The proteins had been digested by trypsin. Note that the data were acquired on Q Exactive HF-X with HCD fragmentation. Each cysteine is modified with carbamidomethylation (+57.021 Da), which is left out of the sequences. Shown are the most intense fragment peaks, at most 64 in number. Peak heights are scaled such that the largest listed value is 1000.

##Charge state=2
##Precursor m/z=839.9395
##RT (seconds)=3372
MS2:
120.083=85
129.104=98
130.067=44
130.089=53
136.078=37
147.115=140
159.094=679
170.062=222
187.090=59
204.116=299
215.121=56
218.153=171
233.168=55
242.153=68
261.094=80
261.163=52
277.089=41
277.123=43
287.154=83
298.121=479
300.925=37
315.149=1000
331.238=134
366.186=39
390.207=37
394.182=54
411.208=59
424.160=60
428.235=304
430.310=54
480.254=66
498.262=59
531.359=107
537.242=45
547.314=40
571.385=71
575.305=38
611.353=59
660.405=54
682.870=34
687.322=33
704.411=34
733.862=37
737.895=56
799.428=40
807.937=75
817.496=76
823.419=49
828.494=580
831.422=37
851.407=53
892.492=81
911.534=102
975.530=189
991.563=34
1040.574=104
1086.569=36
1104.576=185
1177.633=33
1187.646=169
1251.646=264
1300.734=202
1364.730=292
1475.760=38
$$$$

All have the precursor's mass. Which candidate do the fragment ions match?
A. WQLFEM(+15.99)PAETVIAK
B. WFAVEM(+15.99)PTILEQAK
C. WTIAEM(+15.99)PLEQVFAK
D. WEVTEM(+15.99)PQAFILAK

Pick A, WQLFEM(+15.99)PAETVIAK. Matches among the b and y ions: 15 for A, 2 for B, 2 for C and 3 for D.

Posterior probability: 99%
Annotation: 120.083 immonium F, 129.104 y1-H2O, 130.089 y1-NH3, 147.115 y1, 159.094 immonium W, 218.153 y2, 233.168 internal-LF-CO, 242.153 internal-QL, 261.163 internal-LF, 277.089 internal-EM(+15.99), 277.123 internal-FE, 287.154 a2, 298.121 b2-NH3, 315.149 b2, 331.238 y3, 390.207 internal-LFE, 411.208 b3-NH3, 424.160 internal-FEM(+15.99), 428.235 b3, 430.310 y4, 498.262 internal-PAETV, 531.359 y5, 537.242 internal-LFEM(+15.99), 547.314 a4, 575.305 b4, 660.405 y6, 682.870 y12++, 687.322 b5-NH3, 737.895 y13-H2O++, 807.937 precursor-CH4SO++, 828.494 y8, 831.422 precursor-NH3++, 911.534 y9-CH4SO, 975.530 y9, 1040.574 y10-CH4SO, 1086.569 y10-H2O, 1104.576 y10, 1187.646 y11-CH4SO, 1251.646 y11, 1300.734 y12-CH4SO, 1364.730 y12, 1475.760 y13-NH3